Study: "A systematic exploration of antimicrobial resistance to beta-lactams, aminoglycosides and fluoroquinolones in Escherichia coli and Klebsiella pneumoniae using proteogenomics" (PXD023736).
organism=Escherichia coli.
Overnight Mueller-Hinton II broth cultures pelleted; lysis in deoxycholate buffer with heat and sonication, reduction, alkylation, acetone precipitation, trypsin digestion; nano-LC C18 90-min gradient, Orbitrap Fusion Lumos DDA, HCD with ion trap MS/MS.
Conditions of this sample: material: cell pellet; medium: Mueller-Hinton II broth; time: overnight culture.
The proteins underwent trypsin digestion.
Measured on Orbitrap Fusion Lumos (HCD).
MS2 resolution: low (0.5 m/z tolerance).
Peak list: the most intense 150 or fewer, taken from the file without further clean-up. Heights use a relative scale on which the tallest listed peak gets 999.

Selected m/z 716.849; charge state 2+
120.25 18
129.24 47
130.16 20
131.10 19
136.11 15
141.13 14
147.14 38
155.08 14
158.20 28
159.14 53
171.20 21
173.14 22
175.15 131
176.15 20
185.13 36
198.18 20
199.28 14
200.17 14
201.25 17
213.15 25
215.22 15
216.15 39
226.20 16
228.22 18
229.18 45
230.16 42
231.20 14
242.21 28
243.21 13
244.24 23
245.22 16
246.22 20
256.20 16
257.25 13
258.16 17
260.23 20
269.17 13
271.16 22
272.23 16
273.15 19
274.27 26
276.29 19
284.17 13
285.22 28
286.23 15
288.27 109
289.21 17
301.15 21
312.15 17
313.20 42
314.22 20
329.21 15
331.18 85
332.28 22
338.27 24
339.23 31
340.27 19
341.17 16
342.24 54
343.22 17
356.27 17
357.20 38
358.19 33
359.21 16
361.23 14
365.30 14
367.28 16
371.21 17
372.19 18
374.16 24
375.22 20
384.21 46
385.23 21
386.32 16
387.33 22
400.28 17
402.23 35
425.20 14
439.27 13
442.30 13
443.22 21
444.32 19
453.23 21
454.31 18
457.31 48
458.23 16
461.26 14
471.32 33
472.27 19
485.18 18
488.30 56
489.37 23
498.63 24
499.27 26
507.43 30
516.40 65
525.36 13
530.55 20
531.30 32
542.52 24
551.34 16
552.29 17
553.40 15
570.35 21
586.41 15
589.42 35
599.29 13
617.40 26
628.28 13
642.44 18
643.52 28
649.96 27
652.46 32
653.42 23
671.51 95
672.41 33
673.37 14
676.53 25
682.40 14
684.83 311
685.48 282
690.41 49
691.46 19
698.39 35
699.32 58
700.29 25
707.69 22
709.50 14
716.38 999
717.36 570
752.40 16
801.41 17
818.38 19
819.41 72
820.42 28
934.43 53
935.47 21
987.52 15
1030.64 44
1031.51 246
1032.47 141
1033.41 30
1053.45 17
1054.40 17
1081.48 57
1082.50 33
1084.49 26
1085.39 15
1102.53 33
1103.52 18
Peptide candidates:
#1 TGGDAPDQ(deam)TTTIVR 0.98
PTMs: deamidation on Q8 | Elemental formula: C58H97N17O25 | Calculated monoisotopic mass: 1431.6842 Da | Intensity explained: 23% | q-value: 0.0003 | From protein: Phosphate acetyltransferase (pta, P0A9M8) | Location: 45-58 | Protein's organism: Escherichia coli | Residues whose order the peaks leave open: T1-G2
Identified fragments: 141.13 (b2-H2O), 159.14 (b2), 175.15 (y1), 198.18 (b3-H2O), 216.15 (b3), 256.20 (y2-H2O), 274.27 (y2), 313.20 (b4-H2O), 331.18 (b4), 374.16 (a5), 384.21 (b5-H2O), 387.33 (y3), 402.23 (b5), 471.32 (y4-NH3), 488.30 (y4), 489.37 (y4 isotope), 499.27 (b6), 516.40 (y9^2+), 589.42 (y5), 690.41 (y6), 691.46 (y6 isotope), 801.41 (y7-H2O), 819.41 (y7), 820.42 (y7 isotope), 934.43 (y8), 935.47 (y8 isotope), 1031.51 (y9), 1032.47 (y9 isotope), 1102.53 (y10), 1103.52 (y10 isotope)